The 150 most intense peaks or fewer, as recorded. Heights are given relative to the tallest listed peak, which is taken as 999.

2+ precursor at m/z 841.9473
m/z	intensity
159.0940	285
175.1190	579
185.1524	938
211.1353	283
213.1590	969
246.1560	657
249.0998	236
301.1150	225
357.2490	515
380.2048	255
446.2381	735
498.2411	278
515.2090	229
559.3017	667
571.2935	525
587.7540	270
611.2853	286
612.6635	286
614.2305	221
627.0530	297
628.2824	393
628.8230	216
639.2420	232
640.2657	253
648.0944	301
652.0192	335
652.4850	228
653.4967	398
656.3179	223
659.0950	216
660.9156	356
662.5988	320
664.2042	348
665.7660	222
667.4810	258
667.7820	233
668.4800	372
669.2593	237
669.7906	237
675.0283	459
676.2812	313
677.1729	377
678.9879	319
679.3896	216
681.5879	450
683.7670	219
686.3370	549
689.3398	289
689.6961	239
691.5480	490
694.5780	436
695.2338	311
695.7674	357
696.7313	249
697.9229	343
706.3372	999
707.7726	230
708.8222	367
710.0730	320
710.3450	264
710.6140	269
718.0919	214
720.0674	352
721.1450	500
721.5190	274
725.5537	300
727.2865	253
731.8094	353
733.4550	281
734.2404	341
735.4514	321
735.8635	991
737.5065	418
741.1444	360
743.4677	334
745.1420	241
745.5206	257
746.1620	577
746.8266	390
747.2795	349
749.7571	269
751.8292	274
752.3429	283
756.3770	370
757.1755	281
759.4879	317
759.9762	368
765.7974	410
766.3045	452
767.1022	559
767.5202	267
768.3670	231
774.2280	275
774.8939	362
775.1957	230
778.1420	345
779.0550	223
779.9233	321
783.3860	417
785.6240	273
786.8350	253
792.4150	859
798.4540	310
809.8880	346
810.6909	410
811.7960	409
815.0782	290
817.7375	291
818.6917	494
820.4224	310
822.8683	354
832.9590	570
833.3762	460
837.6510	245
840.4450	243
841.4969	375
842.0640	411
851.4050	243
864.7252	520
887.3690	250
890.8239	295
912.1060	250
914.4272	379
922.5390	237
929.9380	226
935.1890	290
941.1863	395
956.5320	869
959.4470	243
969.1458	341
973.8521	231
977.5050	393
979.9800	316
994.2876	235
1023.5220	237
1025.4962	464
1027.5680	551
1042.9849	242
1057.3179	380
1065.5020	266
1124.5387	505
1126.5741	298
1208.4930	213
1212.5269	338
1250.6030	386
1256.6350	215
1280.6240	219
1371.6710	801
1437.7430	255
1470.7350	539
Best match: VLVDDNAIHFIAEAR
Certainty: 99%
Modified residues: none | Monoisotopic mass: 1681.8788 Da | Precursor error: +0.8 ppm | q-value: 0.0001 | Protein match: Uncharacterized protein (TGME49_209600, A0A125YSN3) | Location: 127-141 | Protein's organism: Toxoplasma gondii | Stretches of unproven order: D5-N6, I8-H9, F10-I11, A12-E13
Labelled peaks: 175.1190 is y1+; 213.1590 is b2+; 246.1560 is y2+; 301.1150 is int DNA; 446.2381 is y4+; 628.8230 is y11++; 686.3370 is y12++; 735.8635 is y13++; 792.4150 is y14++; 956.5320 is y8+; 977.5050 is b9+; 1027.5680 is y9+; 1256.6350 is y11+; 1371.6710 is y12+; 1437.7430 is b13+; 1470.7350 is y13+

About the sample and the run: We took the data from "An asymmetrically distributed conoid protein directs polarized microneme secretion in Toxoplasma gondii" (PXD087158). Sample from Toxoplasma gondii ME49. The sample: extract: streptavidin enrichment of biotinylated proteins, in-gel tryptic digest. The digestion used trypsin.